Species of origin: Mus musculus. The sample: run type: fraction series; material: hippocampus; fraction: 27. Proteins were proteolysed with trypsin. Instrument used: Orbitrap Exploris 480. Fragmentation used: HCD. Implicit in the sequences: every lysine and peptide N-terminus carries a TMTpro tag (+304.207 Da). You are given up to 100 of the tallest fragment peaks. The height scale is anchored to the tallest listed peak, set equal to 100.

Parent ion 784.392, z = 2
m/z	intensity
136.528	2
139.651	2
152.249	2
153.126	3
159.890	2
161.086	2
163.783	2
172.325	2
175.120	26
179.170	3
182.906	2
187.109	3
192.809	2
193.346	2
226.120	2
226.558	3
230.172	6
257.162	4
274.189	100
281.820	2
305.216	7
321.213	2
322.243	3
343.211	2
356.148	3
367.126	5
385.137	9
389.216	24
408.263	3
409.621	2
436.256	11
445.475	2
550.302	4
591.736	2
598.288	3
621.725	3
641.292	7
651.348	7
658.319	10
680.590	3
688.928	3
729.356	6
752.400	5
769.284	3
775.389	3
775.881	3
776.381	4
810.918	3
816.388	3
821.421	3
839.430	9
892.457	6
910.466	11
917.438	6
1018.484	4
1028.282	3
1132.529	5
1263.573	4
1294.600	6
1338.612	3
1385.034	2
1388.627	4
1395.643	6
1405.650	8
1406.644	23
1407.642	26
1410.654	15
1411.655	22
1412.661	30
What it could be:
1) MNTTSAPGDDVR 0.99
PTMs: only the fixed ones | Formula: C57[13C]7H107N17[15N]2O24S | Monoisotopic mass: 1566.7633 Da | Share of listed intensity explained: 56% | Bond coverage: 9 of 11 | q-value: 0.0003 | Protein: Dedicator of cytokinesis protein 2 (Dock2, Q8C3J5) | Protein's organism: Mus musculus
Ion assignments: 175.120 is y1+, 226.120 is int. APG, 257.162 is y2-NH3+, 274.189 is y2+, 305.216 is whole tag, 385.137 is int. PGDD, 389.216 is y3+, 408.263 is a1+, 436.256 is b1+, 550.302 is b2+, 641.292 is y6-NH3+, 651.348 is b3+, 658.319 is y6+, 729.356 is y7+, 752.400 is b4+, 775.389 is p-H2O++, 775.881 is p-NH3++, 776.381 is p-NH3++ 13C, 816.388 is y8+, 821.421 is b5-H2O+, 839.430 is b5+, 892.457 is b6-H2O+, 910.466 is b6+, 917.438 is y9+, 1018.484 is y10+, 1132.529 is y11+, 1294.600 is b10+